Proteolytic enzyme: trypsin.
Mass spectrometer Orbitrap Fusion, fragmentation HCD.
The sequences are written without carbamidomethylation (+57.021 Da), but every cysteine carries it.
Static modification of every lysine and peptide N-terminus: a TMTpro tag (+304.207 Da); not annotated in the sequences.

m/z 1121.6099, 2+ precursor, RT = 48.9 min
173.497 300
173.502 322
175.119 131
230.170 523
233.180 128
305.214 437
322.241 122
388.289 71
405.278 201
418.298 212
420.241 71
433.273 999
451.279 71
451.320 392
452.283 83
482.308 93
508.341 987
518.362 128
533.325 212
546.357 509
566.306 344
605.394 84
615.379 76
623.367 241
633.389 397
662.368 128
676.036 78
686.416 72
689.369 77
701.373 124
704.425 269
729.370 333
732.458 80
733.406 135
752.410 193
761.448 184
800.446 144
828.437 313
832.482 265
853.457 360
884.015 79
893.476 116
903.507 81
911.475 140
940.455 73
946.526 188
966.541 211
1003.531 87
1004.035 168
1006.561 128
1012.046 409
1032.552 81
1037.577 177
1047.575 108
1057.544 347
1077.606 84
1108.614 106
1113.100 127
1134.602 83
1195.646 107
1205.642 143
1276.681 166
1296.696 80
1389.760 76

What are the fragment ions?
b(1)+	433.27
y(2)+	508.34
b(2)+	546.36
tag ion	305.21
b(3)+	633.39
y(1)+	451.32
y(5)+	853.46
b(4)+	704.43
b(6)+	832.48
y(3)+	623.37
y(6)+	966.54
a(1)+	405.28
y(4)+	752.41
b(7)+	946.53
b(5)+	761.45
y(7)+	1037.58
b(11)+	1276.68
b(10)+	1205.64
a(2)+	518.36
precursor-NH3++	1113.10
b(8)+	1047.58
y(9)+	1195.65
y(8)+	1108.61
a(3)+	605.39
b(9)+	1134.60
y(10)+	1296.70
b(12)+	1389.76
b(3)-H2O+	615.38
b(4)-H2O+	686.42

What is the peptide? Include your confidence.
{"QLSAGANTSAALTEDGK": "99%"}